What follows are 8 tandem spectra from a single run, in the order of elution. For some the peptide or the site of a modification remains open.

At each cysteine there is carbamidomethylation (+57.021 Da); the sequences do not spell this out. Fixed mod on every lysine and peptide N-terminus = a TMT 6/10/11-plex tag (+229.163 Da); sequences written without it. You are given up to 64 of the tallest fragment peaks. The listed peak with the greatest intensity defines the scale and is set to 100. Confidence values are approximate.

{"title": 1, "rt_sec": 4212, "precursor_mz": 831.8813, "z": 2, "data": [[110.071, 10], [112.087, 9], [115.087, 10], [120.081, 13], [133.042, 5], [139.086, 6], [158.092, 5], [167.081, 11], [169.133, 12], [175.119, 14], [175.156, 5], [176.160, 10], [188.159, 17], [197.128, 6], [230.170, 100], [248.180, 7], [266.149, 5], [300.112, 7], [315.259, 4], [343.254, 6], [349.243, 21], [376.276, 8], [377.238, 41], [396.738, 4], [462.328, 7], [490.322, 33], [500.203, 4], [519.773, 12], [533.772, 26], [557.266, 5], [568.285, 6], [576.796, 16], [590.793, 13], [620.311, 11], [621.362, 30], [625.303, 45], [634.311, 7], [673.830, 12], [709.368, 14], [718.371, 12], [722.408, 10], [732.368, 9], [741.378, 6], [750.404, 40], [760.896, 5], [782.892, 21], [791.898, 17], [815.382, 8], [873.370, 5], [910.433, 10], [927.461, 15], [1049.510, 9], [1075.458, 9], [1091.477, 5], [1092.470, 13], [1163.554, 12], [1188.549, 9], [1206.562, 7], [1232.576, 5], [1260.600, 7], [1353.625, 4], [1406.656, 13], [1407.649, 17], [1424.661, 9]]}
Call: FLMECRNS(+79.97)PVT (confidence 98%)
Mods: phosphorylation on S8
Molecular formula: C65[13C]4H113N17[15N]O23PS2
Precursor error: -1.7 ppm
Source protein: Eukaryotic translation initiation factor 4E-binding protein 1 (EIF4EBP1, Q13541)
Order not fixed by the main ion series: S8-T11
Fragment assignments:
  230.170 intact tag
  625.303 b8-H3PO4^2
  377.238 b1
  750.404 b4
  490.322 b2
  621.362 b3
  533.772 b6^2
  349.243 a1
  782.892 precursor-H3PO4^2
  590.793 b7^2
  120.081 imm F
  169.133 int. PV-CO
  673.830 b9-H3PO4^2
  1163.554 b7-NH3
  910.433 b5
  722.408 a4
  1049.510 b6-NH3
  112.087 imm R-NH3
  1188.549 y10-H3PO4
  1075.458 y9-H3PO4
  815.382 y7-H3PO4
  462.328 a2
  197.128 int. PV
  133.042 imm C(cam)

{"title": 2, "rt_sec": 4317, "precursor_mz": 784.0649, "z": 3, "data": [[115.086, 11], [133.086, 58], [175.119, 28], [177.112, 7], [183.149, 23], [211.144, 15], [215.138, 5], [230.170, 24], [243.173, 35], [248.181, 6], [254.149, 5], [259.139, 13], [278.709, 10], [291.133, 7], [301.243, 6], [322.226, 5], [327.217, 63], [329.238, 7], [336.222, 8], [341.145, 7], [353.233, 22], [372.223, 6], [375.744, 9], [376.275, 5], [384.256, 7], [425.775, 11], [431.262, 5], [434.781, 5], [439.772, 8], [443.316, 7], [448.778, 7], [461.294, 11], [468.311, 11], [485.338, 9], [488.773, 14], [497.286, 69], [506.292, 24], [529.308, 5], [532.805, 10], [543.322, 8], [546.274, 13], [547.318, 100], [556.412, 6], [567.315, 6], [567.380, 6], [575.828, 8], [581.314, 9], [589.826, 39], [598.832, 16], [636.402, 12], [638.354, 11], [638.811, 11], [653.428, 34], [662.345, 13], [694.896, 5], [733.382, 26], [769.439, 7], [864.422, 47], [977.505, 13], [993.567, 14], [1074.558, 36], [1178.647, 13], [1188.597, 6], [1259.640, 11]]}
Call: VRVS(+79.97)PQDANPLMANGTLTR as its M+1 isotope (confidence 80%)
Fragment assignments:
  547.318 y5
  497.286 b7-H3PO4^2
  327.217 b4-H3PO4^2
  589.826 b9-H3PO4^2
  243.173 b2^2
  653.428 b4-H3PO4
  175.119 y1
  230.170 intact tag
  183.149 int. PL-CO
  211.144 int. PL
  993.567 b7-H3PO4
  1178.647 b9-H3PO4
  259.139 y2-NH3
  546.274 b7^2
  638.811 b9^2
  468.311 b2-NH3
  638.354 b10-H3PO4^2
  532.805 b8-H3PO4^2
  375.744 b5-H3PO4^2
  485.338 b2
  439.772 b6-H3PO4^2
  341.145 int. PQD
  329.238 b1
  301.243 a1
  556.412 a3
  567.380 b3-NH3
  372.223 y3-NH3
  694.896 b11-H3PO4^2
  529.308 y5-H2O
  215.138 int. TL

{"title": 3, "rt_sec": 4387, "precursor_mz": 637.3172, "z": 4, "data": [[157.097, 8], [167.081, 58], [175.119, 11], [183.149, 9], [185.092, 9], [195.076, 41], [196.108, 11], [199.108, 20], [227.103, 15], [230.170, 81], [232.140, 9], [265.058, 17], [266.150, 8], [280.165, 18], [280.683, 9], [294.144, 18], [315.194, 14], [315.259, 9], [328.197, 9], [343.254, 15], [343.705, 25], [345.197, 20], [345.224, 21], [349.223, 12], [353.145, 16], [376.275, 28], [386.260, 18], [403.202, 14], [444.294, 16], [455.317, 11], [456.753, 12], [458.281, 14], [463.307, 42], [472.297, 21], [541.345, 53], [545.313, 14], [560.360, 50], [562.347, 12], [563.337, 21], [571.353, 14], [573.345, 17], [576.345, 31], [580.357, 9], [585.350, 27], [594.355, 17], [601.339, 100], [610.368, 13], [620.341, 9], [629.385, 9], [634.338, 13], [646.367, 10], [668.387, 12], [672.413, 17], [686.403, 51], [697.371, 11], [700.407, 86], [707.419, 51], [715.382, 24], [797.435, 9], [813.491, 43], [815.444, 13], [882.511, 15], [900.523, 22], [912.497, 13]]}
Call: DLSTS(+79.97)PKPS(+79.97)PIPS(+79.97)PVLGR (confidence 95%)
Mods: phosphorylation on S5, phosphorylation on S9 and phosphorylation on S13
Molecular formula: C98[13C]8H181N24[15N]2O39P3
Precursor error: -0.2 ppm
Source protein: EH domain-binding protein 1 (EHBP1, Q8NDI1)
Order not fixed by the main ion series: S5-K7, P8-I11, P12-S13
Fragment assignments:
  230.170 intact tag
  541.345 y5
  707.419 y7-H3PO4
  585.350 b7-H3PO4^2
  715.382 b5-H3PO4
  345.224 y3
  345.197 b1
  444.294 y4
  403.202 y7^2
  545.313 b3
  458.281 b2
  634.338 b7^2
  610.368 y6-H3PO4
  175.119 y1
  646.367 b4
  232.140 y2
  328.197 y3-NH3

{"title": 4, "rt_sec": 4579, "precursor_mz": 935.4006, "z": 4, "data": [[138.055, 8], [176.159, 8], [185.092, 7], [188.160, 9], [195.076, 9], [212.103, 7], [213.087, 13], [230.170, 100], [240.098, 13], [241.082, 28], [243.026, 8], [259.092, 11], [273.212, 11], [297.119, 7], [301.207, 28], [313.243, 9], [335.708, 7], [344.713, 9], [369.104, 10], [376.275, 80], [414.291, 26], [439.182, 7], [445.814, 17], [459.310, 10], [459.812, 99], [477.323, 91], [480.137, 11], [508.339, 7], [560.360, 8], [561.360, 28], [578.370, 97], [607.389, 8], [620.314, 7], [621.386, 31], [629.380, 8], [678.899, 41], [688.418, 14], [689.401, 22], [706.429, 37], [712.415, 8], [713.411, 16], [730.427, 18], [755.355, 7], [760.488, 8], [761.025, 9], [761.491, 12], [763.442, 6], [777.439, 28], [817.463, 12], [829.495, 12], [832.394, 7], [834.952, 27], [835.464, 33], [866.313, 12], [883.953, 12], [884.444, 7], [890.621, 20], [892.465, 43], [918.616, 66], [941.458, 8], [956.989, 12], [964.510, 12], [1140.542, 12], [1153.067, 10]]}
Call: ALFKPPEDS(+79.97)QDDES(+79.97)DS(+79.97)DAEEEQTTK (confidence 98%)
Mods: phosphorylation on S9, phosphorylation on S14 and phosphorylation on S16
Molecular formula: C139[13C]12H238N32[15N]3O68P3
Precursor error: -0.9 ppm
Source protein: THO complex subunit 5 (THOC5, Q13769)
Order not fixed by the main ion series: P6-E7, S9-D12, E13-E19
Fragment assignments:
  230.170 intact tag
  459.812 b4^2
  578.370 y3
  477.323 y2
  376.275 y1
  918.616 b4
  892.465 b12-H3PO4^2
  678.899 b8^2
  706.429 y4
  835.464 y5
  621.386 b7^2
  561.360 b3
  301.207 b1
  241.082 int. EE-H2O
  777.439 b10-H3PO4^2
  834.952 b11-H3PO4^2
  414.291 b2
  689.401 y4-NH3
  890.621 a4
  713.411 b9-H3PO4^2
  688.418 y4-H2O
  964.510 y6
  817.463 y5-H2O
  956.989 b13-H3PO4^2
  273.212 a1
  259.092 int. EE
  459.310 y2-H2O
  344.713 y4-H2O^2
  560.360 y3-H2O
  941.458 b12^2
  508.339 b5^2
  439.182 int. PPED

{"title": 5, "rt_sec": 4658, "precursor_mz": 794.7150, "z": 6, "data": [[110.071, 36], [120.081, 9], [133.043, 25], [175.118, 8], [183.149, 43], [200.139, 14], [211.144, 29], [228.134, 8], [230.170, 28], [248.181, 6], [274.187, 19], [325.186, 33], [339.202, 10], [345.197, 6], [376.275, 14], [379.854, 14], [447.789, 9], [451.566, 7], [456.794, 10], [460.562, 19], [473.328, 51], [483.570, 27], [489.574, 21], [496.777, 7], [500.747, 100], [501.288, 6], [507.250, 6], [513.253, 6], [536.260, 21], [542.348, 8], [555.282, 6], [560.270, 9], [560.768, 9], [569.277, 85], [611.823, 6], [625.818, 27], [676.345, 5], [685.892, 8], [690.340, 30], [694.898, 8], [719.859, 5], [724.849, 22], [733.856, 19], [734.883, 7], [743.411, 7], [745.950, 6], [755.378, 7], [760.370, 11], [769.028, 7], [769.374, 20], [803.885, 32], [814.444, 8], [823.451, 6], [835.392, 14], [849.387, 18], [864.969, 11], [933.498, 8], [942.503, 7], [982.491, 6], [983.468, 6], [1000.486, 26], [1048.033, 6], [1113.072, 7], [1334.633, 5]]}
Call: DREGPTDHLESACPLNLPLQNNHTAADMYLS(+79.97)PVRS(+79.97)PK as its M+1 isotope (confidence 55%) or DREGPTDHLESACPLNLPLQNNHT(+79.97)AADMYLSPVRS(+79.97)PK as its M+1 isotope (confidence 15%) or DREGPTDHLESACPLNLPLQNNHTAADMY(+79.97)LSPVRS(+79.97)PK as its M+1 isotope (confidence 10%)
Same sequence; the site is what is uncertain.
Source protein: Retinoblastoma-associated protein (RB1, P06400)
Fragment assignments (first sequence):
  500.747 b7^2
  569.277 b8^2
  473.328 y2
  183.149 int. PL-CO
  110.071 imm H
  325.186 int. PLN
  690.340 b10^2
  211.144 int. PL
  230.170 intact tag
  625.818 b9^2
  1000.486 b7
  133.043 imm C(cam)
  724.849 b11-H2O^2
  489.574 b11^3
  769.374 b12^2
  733.856 b11^2
  460.562 b10^3
  849.387 b13^2
  376.275 y1
  379.854 b8^3
  200.139 int. LN-CO
  760.370 b12-H2O^2
  339.202 int. PLQ
  447.789 y6-H3PO4^2
  560.768 b8-NH3^2
  560.270 b8-H2O^2
  228.134 int. LN
  542.348 y3-H3PO4
  734.883 y10-H3PO4^2
  496.777 y6^2
  513.253 b12^3
  983.468 b7-NH3
  345.197 b1

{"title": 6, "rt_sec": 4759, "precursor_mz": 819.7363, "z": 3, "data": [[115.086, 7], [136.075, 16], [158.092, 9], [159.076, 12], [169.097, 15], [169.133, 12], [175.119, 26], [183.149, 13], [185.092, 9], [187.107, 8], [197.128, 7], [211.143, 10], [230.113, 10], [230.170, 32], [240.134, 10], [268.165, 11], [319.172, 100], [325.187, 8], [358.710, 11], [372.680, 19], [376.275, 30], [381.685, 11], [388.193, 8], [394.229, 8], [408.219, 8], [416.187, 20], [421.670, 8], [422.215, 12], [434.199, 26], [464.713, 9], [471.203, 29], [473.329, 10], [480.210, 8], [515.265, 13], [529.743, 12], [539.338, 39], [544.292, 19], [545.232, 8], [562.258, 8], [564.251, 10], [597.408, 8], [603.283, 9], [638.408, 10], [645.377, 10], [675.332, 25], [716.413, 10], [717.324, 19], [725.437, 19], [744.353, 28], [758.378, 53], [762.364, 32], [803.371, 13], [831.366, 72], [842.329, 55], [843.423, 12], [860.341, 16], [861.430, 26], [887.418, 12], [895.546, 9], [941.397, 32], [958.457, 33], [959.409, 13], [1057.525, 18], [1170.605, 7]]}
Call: STGS(+79.97)MSVVSAALVAEPVQN(+0.98)GSR (confidence 90%)
Mods: phosphorylation on S4 and deamidation on N19
Molecular formula: C96[13C]4H171N27[15N]O39PS
Precursor error: +2.0 ppm
Source protein: Ras GTPase-activating protein nGAP (RASAL2, Q9UJF2)
Order not fixed by the main ion series: S1-S6, V8-A11, P16-V17, G20-S21
Fragment assignments:
  319.172 y3
  842.329 b6-H2O
  758.378 y7
  958.457 y9
  941.397 b7-H2O
  762.364 b6-H3PO4
  230.170 intact tag
  861.430 b7-H3PO4
  434.199 y4
  175.119 y1
  675.332 b5-H3PO4
  416.187 y4-H2O
  544.292 b4-H3PO4
  1057.525 y10
  860.341 b6
  169.097 int. SV-H2O
  959.409 b7
  169.133 int. PV-CO
  887.418 y8
  159.076 int. TG
  230.113 int. SAA
  158.092 y1-NH3
  325.187 int. PVQ
  562.258 y5
  187.107 int. SV
  545.232 y5-NH3
  197.128 int. PV
  1170.605 y11

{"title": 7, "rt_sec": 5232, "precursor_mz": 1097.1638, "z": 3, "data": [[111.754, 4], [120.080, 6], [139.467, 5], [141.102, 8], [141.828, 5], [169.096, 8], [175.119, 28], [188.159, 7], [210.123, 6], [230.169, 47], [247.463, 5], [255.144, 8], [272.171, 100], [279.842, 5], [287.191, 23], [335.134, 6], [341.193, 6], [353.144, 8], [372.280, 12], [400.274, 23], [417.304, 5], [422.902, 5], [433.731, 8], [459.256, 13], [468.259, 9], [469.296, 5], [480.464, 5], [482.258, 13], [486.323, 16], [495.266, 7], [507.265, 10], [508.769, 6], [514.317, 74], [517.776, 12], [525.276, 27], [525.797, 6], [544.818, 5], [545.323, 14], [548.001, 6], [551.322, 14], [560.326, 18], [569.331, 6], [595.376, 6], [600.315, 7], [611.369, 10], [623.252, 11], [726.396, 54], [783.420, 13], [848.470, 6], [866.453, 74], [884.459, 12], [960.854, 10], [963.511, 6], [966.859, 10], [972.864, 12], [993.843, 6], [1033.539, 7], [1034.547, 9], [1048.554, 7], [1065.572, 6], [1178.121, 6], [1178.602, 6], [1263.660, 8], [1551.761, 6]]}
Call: GLNPDGT(+79.97)PALS(+79.97)TLGGFS(+79.97)PASKPSS(+79.97)PR (confidence 45%) or GLNPDGT(+79.97)PALST(+79.97)LGGFS(+79.97)PASKPSS(+79.97)PR (confidence 35%) or GLNPDGT(+79.97)PALS(+79.97)T(+79.97)LGGFSPASKPSS(+79.97)PR (confidence 10%)
Same sequence; the site is what is uncertain.
Source protein: Cyclin-L1 (CCNL1, Q9UK58)
Fragment assignments (first sequence):
  272.171 y2
  866.453 b7-H3PO4
  514.317 b3
  726.396 b5
  230.169 intact tag
  175.119 y1
  525.276 y5-H3PO4
  287.191 b1
  400.274 b2
  486.323 a3
  783.420 b6
  372.280 a2
  623.252 y5
  611.369 b4
  1034.547 b9-H3PO4
  169.096 int. PA
  255.144 y2-NH3
  141.102 int. PA-CO
  963.511 b8-H3PO4
  569.331 y9-H3PO4^2
  341.193 y3-H3PO4
  120.080 imm F

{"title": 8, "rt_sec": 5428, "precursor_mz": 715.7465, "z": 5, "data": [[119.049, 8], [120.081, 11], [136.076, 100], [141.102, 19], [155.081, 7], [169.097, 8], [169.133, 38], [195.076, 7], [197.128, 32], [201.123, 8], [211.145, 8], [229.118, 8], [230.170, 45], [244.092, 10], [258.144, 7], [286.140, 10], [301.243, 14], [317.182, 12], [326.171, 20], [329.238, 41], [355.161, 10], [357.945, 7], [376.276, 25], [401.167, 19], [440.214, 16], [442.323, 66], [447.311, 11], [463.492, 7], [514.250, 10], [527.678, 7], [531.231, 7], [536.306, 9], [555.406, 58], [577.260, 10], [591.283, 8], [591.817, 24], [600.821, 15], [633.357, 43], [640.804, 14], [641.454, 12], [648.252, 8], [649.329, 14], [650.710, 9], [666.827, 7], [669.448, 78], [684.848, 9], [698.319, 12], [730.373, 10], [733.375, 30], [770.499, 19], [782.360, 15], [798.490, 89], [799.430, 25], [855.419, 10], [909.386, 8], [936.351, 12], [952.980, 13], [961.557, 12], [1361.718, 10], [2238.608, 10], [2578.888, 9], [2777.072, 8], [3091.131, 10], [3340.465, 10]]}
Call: VLLNEYN(+0.98)GIDLPVENPADGT(+79.97)RSPS(+79.97)PCK (confidence 65%) or VLLNEYNGIDLPVENPADGTRS(+79.97)PS(+79.97)PCK as its M+1 isotope (confidence 15%)
Source protein: PR domain zinc finger protein 2 (PRDM2, Q13029)
Fragment assignments (first sequence):
  136.076 imm Y
  798.490 b5
  669.448 b4
  442.323 b2
  555.406 b3
  230.170 intact tag
  633.357 y3
  329.238 b1
  169.133 int. PV-CO
  197.128 int. PV
  799.430 y5-H3PO4
  376.276 y1
  326.171 int. DLP
  770.499 a5
  401.167 int. N(+0.98)GID
  141.102 int. PA-CO
  440.214 int. PVEN
  640.804 y9-H3PO4^2
  301.243 a1
  641.454 a4
  961.557 b6
  317.182 y3^2
  698.319 y10-H3PO4^2
  244.092 int. NE
  1361.718 b10
  286.140 int. N(+0.98)GI
  536.306 y2
  169.097 int. PA
  201.123 int. ID-CO
  229.118 int. ID
  211.145 int. LP

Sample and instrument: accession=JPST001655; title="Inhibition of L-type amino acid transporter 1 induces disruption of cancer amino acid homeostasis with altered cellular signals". The sample analysed here came from Homo sapiens. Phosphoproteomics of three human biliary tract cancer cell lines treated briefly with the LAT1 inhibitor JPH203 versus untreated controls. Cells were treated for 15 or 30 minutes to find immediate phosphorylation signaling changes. Tryptic phosphopeptides enriched by Fe(III)-IMAC, TMT 10-plex labeled, mixed, high pH C18 fractionated; nano LC-MS/MS on Q Exactive, MS2-based TMT quantitation. Sample conditions: material: biliary tract cancer cells; strain: KKU-213; time: 30 min; extract: Fe(III)-IMAC phosphopeptide enrichment. Digestion was done with trypsin. Run on Q Exactive.